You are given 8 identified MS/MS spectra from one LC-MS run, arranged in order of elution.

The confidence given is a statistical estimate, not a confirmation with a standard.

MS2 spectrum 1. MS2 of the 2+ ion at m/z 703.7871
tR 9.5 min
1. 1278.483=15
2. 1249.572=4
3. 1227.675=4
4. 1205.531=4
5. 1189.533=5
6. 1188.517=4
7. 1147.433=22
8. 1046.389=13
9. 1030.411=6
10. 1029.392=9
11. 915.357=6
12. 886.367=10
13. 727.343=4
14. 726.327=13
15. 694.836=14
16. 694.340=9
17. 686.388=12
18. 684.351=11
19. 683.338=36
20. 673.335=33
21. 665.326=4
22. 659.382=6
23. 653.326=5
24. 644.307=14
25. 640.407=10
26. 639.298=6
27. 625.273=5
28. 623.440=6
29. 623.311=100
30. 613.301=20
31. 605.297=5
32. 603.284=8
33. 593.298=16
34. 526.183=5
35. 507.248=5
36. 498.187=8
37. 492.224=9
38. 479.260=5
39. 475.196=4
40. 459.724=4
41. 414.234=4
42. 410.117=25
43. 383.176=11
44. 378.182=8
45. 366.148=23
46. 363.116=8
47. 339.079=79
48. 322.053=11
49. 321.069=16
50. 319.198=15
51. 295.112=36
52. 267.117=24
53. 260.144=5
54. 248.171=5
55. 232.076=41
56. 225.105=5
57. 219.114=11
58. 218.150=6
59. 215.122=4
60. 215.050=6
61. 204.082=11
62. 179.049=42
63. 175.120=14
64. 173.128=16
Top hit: KMTC(cam)C(cam)SFNC(cam)AK
Confidence in the match: fairly high
Calculated monoisotopic mass: 1405.5611 Da
Protein match: Eppin (LOC101686149, A0A8U0ML32)
Peaks accounted for: 218.15 = y2, 260.14 = b2, 378.18 = y3, 475.20 = y4-NH3, 492.22 = y4, 639.30 = y5, 726.33 = y6, 886.37 = y7, 915.36 = b7, 1029.39 = b8, 1046.39 = y8, 1147.43 = y9, 1278.48 = y10

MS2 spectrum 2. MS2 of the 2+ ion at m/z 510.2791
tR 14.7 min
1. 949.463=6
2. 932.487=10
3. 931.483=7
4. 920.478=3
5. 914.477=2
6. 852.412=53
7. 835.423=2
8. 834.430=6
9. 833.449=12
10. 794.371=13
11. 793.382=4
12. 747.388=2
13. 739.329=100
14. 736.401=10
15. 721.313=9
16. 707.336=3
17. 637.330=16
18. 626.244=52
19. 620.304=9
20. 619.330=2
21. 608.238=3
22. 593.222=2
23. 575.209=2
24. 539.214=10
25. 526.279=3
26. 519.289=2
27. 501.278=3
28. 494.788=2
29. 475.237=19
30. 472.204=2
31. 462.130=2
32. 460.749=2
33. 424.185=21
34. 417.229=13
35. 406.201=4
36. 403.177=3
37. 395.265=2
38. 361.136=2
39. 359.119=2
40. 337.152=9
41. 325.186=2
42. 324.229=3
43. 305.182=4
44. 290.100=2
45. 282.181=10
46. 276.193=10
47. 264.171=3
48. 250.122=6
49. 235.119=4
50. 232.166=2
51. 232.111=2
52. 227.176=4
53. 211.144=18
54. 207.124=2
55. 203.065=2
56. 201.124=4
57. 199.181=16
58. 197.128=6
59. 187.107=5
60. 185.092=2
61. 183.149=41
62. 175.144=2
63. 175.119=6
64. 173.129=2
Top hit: VSPVQGFSAK
Confidence in the match: fairly high
Calculated monoisotopic mass: 1018.5447 Da
Protein match: Cytochrome c oxidase subunit 4 (LOC101680163, A0A8U0RX11)
Peaks accounted for: 187.11 = b2, 201.12 = y2-NH3, 305.18 = y3, 417.23 = y8²⁺, 460.75 = y9²⁺, 501.28 = precursor-H2O²⁺, 620.30 = y6-NH3, 637.33 = y6, 736.40 = y7, 833.45 = y8, 920.48 = y9
Probably mixed in: LSC(cam)PHPSEVLGSSR [z=3] - 175.12 = y1, 406.20 = y4, 519.29 = y5, 834.43 = y8, 931.48 = y9

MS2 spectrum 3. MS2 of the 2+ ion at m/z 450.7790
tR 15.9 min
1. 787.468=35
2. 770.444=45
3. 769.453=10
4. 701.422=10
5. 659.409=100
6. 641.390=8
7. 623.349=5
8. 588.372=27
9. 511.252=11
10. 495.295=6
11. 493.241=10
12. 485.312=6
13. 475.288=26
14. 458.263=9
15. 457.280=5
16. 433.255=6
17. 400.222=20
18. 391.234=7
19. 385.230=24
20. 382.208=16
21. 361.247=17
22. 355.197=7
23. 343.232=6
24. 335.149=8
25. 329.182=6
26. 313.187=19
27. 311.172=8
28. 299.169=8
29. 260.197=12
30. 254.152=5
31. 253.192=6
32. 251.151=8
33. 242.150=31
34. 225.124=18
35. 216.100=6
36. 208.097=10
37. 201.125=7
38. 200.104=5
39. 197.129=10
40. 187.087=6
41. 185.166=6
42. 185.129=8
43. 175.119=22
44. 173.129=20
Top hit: IQALNTLK
Confidence in the match: high
Calculated monoisotopic mass: 899.5440 Da
Peaks accounted for: 185.13 = internal-AL, 200.10 = internal-QA, 216.10 = internal-NT, 225.12 = b2-NH3, 242.15 = b2, 260.20 = y2, 299.17 = internal-ALN, 311.17 = internal-LNT-H2O, 313.19 = b3, 329.18 = internal-LNT, 343.23 = y3-H2O, 361.25 = y3, 385.23 = y7-H2O²⁺, 400.22 = internal-ALNT, 457.28 = y4-H2O, 458.26 = y4-NH3, 475.29 = y4, 588.37 = y5, 623.35 = b6-H2O, 659.41 = y6, 769.45 = y7-H2O, 770.44 = y7-NH3, 787.47 = y7

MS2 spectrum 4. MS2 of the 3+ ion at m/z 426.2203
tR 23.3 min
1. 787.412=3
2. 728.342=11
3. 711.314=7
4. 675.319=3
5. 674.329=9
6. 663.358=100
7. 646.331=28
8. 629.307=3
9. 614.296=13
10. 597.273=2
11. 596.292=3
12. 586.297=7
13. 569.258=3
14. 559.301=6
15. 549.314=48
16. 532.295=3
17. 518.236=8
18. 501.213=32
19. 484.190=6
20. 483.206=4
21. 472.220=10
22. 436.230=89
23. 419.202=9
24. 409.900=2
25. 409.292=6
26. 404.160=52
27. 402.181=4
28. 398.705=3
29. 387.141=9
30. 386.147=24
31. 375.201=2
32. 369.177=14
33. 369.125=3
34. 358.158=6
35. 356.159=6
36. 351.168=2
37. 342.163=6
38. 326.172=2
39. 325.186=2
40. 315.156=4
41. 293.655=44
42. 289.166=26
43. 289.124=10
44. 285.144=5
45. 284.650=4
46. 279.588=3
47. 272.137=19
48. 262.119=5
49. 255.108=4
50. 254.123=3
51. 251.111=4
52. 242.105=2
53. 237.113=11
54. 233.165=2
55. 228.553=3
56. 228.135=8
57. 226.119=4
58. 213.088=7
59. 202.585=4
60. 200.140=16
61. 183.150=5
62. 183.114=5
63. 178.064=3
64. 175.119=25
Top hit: C(cam)KDPINIFNR
Confidence in the match: high
Calculated monoisotopic mass: 1275.6394 Da
Protein match: Antileukoproteinase (SLPI, M3Z1R4)
Peaks accounted for: 175.12 = y1, 200.14 = internal-IN-CO, 202.59 = b3²⁺, 213.09 = internal-DP, 228.14 = internal-IN, 242.11 = b4-H2O²⁺, 251.11 = b4²⁺, 262.12 = internal-FN, 272.14 = y2-NH3, 289.17 = y2, 325.19 = internal-PIN, 326.17 = internal-DPI, 356.16 = b6-NH3²⁺, 375.20 = internal-NIF, 386.15 = b3-H2O, 404.16 = b3, 419.20 = y3-NH3, 436.23 = y3, 483.21 = b4-H2O, 484.19 = b4-NH3, 501.21 = b4, 532.30 = y4-NH3, 549.31 = y4, 596.29 = b5-H2O, 597.27 = b5-NH3, 614.30 = b5, 646.33 = y5-NH3, 663.36 = y5, 711.31 = b6-NH3, 728.34 = b6

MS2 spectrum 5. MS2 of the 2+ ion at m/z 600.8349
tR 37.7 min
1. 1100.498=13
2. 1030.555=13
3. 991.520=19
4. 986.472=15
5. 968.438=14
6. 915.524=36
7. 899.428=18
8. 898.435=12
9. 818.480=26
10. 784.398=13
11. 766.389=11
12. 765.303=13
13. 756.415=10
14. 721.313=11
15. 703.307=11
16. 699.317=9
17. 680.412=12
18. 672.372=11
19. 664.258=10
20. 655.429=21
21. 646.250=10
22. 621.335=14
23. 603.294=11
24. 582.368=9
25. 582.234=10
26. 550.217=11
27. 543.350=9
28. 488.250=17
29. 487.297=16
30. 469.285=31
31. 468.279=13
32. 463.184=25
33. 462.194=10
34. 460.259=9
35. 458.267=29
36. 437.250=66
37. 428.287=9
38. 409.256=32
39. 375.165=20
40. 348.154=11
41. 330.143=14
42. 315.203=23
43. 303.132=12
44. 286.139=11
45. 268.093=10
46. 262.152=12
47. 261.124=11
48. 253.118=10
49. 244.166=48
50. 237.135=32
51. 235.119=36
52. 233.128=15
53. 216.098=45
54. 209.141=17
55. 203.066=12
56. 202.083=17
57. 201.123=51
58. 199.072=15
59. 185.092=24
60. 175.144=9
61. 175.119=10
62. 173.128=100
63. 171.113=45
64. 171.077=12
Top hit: GLDPYNLLAPK
Confidence in the match: high
Calculated monoisotopic mass: 1199.6550 Da
Protein match: Cytochrome c oxidase subunit 5B, mitochondrial (COX5B, M3YIS8)
Peaks accounted for: 171.11 = b2, 244.17 = y2, 286.14 = b3, 315.20 = y3, 428.29 = y4, 458.27 = y8²⁺, 818.48 = y7, 915.52 = y8, 1030.56 = y9

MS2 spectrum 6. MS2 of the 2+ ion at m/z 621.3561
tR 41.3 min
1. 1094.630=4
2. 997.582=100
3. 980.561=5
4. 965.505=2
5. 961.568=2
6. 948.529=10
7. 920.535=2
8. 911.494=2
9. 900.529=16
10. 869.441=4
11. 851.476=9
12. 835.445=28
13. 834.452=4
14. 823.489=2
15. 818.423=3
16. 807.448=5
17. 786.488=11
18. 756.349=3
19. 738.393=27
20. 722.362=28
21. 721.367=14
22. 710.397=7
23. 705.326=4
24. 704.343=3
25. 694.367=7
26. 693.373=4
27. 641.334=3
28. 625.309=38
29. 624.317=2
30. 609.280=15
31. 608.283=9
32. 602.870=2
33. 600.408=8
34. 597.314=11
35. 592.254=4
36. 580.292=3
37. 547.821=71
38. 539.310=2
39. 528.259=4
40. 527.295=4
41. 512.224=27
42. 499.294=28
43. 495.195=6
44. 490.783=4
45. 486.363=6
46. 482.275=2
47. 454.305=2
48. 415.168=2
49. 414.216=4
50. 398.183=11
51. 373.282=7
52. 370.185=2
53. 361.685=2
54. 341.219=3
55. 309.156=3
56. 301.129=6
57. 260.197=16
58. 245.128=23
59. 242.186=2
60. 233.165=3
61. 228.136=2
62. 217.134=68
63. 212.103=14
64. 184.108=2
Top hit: FPPNWNILIK
Confidence in the match: high
Calculated monoisotopic mass: 1240.6968 Da
Peaks accounted for: 184.11 = internal-PN-CO, 212.10 = internal-PN, 217.13 = a2, 228.14 = internal-NI, 242.19 = y2-H2O, 245.13 = b2, 260.20 = y2, 301.13 = internal-NW, 309.16 = internal-PPN, 341.22 = internal-NIL, 373.28 = y3, 398.18 = internal-PNW, 414.22 = internal-WNI, 454.31 = internal-NILI, 486.36 = y4, 490.78 = y8-NH3²⁺, 499.29 = y8²⁺, 512.22 = internal-PNWN, 527.30 = internal-WNIL, 528.26 = internal-NWNI, 539.31 = y9-NH3²⁺, 547.82 = y9²⁺, 600.41 = y5, 609.28 = internal-PPNWN, 625.31 = internal-PNWNI, 722.36 = internal-PPNWNI, 738.39 = internal-PNWNIL, 756.35 = b6, 786.49 = y6, 900.53 = y7, 980.56 = y8-NH3, 997.58 = y8, 1094.63 = y9

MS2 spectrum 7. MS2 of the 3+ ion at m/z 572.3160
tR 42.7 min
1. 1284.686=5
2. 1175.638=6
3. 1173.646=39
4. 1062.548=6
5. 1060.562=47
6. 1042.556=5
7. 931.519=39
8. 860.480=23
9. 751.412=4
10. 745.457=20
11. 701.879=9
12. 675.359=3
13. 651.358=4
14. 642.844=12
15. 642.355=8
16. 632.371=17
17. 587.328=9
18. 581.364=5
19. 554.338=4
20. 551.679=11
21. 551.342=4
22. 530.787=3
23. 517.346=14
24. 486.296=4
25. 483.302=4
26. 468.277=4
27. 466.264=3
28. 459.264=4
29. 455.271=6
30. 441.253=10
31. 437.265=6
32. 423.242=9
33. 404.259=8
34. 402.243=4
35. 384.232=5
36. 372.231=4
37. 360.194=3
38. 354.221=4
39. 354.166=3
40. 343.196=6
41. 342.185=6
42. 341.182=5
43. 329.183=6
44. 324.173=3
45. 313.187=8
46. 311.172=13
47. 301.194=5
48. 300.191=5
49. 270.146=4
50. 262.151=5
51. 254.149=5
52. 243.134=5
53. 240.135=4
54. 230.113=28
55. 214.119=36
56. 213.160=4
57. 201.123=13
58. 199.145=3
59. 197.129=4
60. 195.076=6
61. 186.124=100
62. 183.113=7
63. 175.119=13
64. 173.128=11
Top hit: NVVTQLEADLDITKR
Confidence in the match: high
Calculated monoisotopic mass: 1713.9261 Da
Peaks accounted for: 173.13 = internal-VT-CO, 175.12 = y1, 183.11 = internal-VT-H2O, 186.12 = a2, 199.15 = internal-VV, 201.12 = internal-VT, 214.12 = b2, 230.11 = internal-TQ, 243.13 = internal-LE, 300.19 = internal-VVT, 311.17 = internal-VTQ-H2O, 313.19 = b3, 329.18 = internal-VTQ, 343.20 = internal-TQL, 404.26 = y3, 466.26 = y8²⁺, 517.35 = y4, 530.79 = y9²⁺, 587.33 = y10²⁺, 632.37 = y5, 642.36 = y11-H2O²⁺, 642.84 = y11-NH3²⁺, 651.36 = y11²⁺, 701.88 = y12²⁺, 745.46 = y6, 751.41 = y13²⁺, 860.48 = y7, 931.52 = y8, 1042.56 = y9-H2O, 1060.56 = y9, 1173.65 = y10, 1284.69 = y11-NH3

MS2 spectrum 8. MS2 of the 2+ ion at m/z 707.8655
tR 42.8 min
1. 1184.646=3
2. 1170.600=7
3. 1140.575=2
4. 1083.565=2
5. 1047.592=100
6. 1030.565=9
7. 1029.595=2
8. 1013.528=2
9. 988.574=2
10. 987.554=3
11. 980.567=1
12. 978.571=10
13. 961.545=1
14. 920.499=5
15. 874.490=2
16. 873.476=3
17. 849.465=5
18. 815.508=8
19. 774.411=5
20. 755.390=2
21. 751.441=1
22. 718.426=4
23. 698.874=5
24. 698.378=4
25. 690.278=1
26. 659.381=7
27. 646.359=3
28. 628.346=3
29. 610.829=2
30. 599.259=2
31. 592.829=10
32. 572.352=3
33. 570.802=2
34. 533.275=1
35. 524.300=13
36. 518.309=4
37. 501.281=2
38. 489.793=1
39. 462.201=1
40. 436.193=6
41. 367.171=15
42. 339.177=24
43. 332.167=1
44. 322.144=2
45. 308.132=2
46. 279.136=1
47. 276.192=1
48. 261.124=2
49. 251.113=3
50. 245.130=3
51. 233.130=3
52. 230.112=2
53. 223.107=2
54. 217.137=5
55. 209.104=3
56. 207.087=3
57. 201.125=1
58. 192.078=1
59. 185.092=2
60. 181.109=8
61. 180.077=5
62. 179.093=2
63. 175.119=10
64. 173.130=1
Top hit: LMSYAMSIPFVR
Confidence in the match: fairly high
Calculated monoisotopic mass: 1413.7149 Da
Peaks accounted for: 175.12 = y1, 217.14 = a2, 245.13 = b2, 332.17 = b3, 501.28 = y4-NH3, 518.31 = y4, 533.28 = y9-H2O²⁺, 718.43 = y6, 849.47 = y7, 920.50 = y8, 1083.57 = y9, 1170.60 = y10

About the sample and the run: The sample originates from Mustela nigripes. Semen from wild and captive black-footed ferrets kept on different diets (wild prairie dog diet, control horsemeat diet, vitamin E supplemented diet, carcass diet) was profiled by proteomics and transcriptomics to explore links between diet, captivity and fertility. For proteomics, semen from animals of the same diet group was pooled because protein amounts were small. Semen pellets lysed in RIPA buffer with protease/phosphatase inhibitors; S-Trap tryptic digestion; C18 nanoLC (60 min) on Orbitrap Exploris 480, data-dependent top-30 HCD acquisition; label-free quantification with MSFragger/IonQuant. Experimental condition: material: semen (pooled by diet group); method: C18 nanoLC 60 min, Orbitrap Exploris 480, data-dependent acquisition. The protein sample was treated with trypsin for digestion.